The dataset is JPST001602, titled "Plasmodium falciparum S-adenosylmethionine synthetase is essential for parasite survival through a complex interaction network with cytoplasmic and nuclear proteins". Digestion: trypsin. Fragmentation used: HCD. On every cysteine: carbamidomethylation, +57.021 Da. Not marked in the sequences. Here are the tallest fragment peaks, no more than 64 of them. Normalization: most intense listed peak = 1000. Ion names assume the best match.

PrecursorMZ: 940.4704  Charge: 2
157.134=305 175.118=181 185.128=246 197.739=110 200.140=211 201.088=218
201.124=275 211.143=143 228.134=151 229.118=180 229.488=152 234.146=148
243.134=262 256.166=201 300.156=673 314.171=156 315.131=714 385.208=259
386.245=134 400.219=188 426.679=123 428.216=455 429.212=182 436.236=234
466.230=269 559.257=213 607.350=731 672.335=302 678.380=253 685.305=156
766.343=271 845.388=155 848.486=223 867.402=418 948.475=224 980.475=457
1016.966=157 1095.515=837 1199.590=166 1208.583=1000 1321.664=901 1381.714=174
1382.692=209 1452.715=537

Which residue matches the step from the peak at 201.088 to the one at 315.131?
The spacing comes out at 114.043. That corresponds to asparagine (N), residue mass 114.043.

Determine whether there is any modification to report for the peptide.
Negative.

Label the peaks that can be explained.
- y1, 175.12
- internal-NL-CO, 200.14
- b2, 201.09
- internal-LD-CO, 201.12
- internal-NL, 228.13
- internal-LD, 229.12
- b3, 315.13
- a4, 400.22
- b4, 428.22
- y3, 436.24
- b5, 559.26
- b6, 672.34
- y6, 766.34
- y7, 867.40
- y8, 980.48
- y9, 1095.52
- y10, 1208.58
- y11, 1321.66
- y12, 1452.72

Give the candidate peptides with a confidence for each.
AENLMILDLTTNDFNR
Conf.: 0.99
Other contenders: none found

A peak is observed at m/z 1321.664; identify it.
m/z 1321.664 is assigned as y11, that is, the last 11 residues (ILDLTTNDFNR), charge 1+.